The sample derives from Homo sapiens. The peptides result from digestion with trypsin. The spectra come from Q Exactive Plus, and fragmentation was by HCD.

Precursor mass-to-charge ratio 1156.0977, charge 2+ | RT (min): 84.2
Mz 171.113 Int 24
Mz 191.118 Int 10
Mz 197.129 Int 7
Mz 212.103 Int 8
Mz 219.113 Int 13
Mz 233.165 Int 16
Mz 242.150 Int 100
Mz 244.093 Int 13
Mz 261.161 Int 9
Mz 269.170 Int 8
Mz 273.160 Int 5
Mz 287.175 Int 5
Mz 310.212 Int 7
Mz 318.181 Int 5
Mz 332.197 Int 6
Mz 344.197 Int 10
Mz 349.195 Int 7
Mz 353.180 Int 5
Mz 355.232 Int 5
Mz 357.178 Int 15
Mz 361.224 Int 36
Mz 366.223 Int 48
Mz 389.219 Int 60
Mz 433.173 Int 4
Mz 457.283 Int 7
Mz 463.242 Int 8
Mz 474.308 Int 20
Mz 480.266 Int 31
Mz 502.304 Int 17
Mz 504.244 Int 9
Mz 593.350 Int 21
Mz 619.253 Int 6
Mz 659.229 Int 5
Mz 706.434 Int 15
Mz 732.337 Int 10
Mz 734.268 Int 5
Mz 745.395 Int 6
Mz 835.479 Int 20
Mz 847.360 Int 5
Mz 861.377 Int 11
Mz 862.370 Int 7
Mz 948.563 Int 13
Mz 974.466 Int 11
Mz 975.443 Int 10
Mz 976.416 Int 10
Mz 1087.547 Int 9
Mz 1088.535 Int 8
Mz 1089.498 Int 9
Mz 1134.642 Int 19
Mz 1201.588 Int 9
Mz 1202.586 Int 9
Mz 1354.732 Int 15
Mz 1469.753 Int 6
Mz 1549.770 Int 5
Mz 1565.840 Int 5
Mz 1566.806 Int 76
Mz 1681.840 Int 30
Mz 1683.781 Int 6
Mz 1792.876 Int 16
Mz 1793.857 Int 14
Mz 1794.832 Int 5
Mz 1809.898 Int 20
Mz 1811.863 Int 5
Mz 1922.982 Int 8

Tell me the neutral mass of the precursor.
2310.181 Da. Working: subtract the proton mass 1.00728 from the m/z, then multiply by 2.

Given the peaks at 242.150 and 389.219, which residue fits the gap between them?
The residue mass of phenylalanine (F) is 147.068, which matches the gap of 147.069.

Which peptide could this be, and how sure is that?
GLAFIQDPDGYWIEILNPNK[+8.0142] [99%]

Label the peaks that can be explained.
  242.15 b3+
  1566.81 y13+
  389.22 b4+
  366.22 y3+
  361.22 a4+
  480.27 y4+
  1681.84 y14+
  171.11 b2+
  593.35 y5+
  835.48 y7+
  1809.90 y15+
  474.31 a5+
  1134.64 y9+
  502.30 b5+
  1792.88 y15-NH3+
  233.17 int(FI-CO)
  1354.73 y11+
  357.18 int(IQD)
  706.43 y6+
  948.56 y8+
  219.11 int(AF)
  244.09 int(QD)
  191.12 int(AF-CO)
  732.34 int(PDGYWI)
  261.16 int(FI)
  504.24 int(FIQD)
  1922.98 y16+
  269.17 y2+
  212.10 int(NP)
  463.24 y4-NH3+
  349.20 y3-NH3+
  619.25 int(PDGYW)
  1469.75 y12+
  332.20 int(LAF)
  745.40 b7+
  1549.77 y13-NH3+
  433.17 int(PDGY)

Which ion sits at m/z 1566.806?
The peak at m/z 1566.806 is assigned to y13+, which represents the last 13 residues (PDGYWIEILNPNK), charge 1+.